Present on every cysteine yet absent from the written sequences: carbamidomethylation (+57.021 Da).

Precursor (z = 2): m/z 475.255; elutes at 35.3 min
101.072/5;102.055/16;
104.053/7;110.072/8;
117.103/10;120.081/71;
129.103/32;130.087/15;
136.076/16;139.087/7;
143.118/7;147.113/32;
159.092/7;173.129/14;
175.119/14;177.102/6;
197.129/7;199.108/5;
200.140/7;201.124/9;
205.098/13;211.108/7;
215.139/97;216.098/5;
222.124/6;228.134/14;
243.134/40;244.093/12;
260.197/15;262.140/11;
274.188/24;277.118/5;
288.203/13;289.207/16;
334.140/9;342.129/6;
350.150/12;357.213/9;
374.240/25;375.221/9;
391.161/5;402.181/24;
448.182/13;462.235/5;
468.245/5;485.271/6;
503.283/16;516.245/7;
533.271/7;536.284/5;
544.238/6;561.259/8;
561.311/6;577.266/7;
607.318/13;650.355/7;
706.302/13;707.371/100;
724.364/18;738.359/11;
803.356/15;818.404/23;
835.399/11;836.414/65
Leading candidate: IEGFENLK
ID confidence: firm
Other contenders: nothing close
Mods: none | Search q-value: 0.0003 | Protein match: Lethal(2) giant larvae protein homolog 1-like isoform X1 (LOC116296285, A0A6P8I5D4) | Order not fixed by the main ion series: none
Peak assignments:
101.072/5 = unassigned;102.055/16 = immonium E;
104.053/7 = unassigned;110.072/8 = unassigned;
117.103/10 = unassigned;120.081/71 = immonium F;
129.103/32 = y1-H2O;130.087/15 = y1-NH3;
136.076/16 = unassigned;139.087/7 = unassigned;
143.118/7 = unassigned;147.113/32 = y1;
159.092/7 = unassigned;173.129/14 = unassigned;
175.119/14 = unassigned;177.102/6 = int GF-CO;
197.129/7 = unassigned;199.108/5 = unassigned;
200.140/7 = int NL-CO;201.124/9 = unassigned;
205.098/13 = int GF;211.108/7 = unassigned;
215.139/97 = a2;216.098/5 = int EN-CO;
222.124/6 = unassigned;228.134/14 = int NL;
243.134/40 = b2;244.093/12 = int EN;
260.197/15 = y2;262.140/11 = unassigned;
274.188/24 = unassigned;277.118/5 = int FE;
288.203/13 = unassigned;289.207/16 = unassigned;
334.140/9 = int EGF;342.129/6 = unassigned;
350.150/12 = unassigned;357.213/9 = y3-NH3;
374.240/25 = y3;375.221/9 = unassigned;
391.161/5 = int FEN;402.181/24 = unassigned;
448.182/13 = int GFEN;462.235/5 = unassigned;
468.245/5 = unassigned;485.271/6 = y4-H2O;
503.283/16 = y4;516.245/7 = unassigned;
533.271/7 = unassigned;536.284/5 = unassigned;
544.238/6 = unassigned;561.259/8 = unassigned;
561.311/6 = unassigned;577.266/7 = unassigned;
607.318/13 = unassigned;650.355/7 = y5;
706.302/13 = unassigned;707.371/100 = y6;
724.364/18 = unassigned;738.359/11 = unassigned;
803.356/15 = unassigned;818.404/23 = y7-H2O;
835.399/11 = unassigned;836.414/65 = y7

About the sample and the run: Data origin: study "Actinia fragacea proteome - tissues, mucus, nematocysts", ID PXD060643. The sample derives from Actinia fragacea. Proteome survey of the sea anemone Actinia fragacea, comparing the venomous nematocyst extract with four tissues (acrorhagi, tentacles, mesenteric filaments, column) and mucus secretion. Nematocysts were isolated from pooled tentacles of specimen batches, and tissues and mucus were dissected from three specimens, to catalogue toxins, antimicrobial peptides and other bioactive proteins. The sample: extract: SDT buffer protein extract, trypsin digest. Digestion: trypsin. MS instrument: Q Exactive HF | fragmentation: HCD.